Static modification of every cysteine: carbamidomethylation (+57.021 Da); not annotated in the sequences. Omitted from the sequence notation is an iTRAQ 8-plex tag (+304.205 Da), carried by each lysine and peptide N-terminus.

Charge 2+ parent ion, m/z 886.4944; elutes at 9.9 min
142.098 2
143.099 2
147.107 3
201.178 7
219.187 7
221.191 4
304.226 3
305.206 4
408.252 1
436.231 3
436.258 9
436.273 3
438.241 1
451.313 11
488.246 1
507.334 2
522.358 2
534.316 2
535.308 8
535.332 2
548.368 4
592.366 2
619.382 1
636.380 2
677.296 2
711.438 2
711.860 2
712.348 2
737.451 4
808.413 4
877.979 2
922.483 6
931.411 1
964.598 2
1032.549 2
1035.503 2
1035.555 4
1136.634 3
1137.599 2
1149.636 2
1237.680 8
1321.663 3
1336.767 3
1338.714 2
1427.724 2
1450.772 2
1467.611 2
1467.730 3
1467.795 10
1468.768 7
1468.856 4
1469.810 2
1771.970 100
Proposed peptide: MVTGDNINTAK
How sure: fairly high
PTMs: only the fixed ones
Chemical formula: C61[13C]14H130N20[15N]2O24S
Precursor mass error: -1.0 ppm
Explained intensity: 24%
Bonds covered: 8 of 10
Measured neutral mass: 1770.974 Da
Residues the ladder does not order: G4-D5, N8-T9
Labelled peaks:
451.31 y1
522.36 y2
737.45 y4
964.60 y6
1136.63 y8
1237.68 y9
1336.77 y10
436.26 b1
535.33 b2
636.38 b3
808.41 b5
922.48 b6
1035.56 b7
1321.66 b10
408.25 a1
507.33 a2
877.98 p-NH3^2

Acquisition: The sample was sourced from Arachis hypogaea. The digesting enzyme was trypsin. The spectra were recorded on TripleTOF 5600.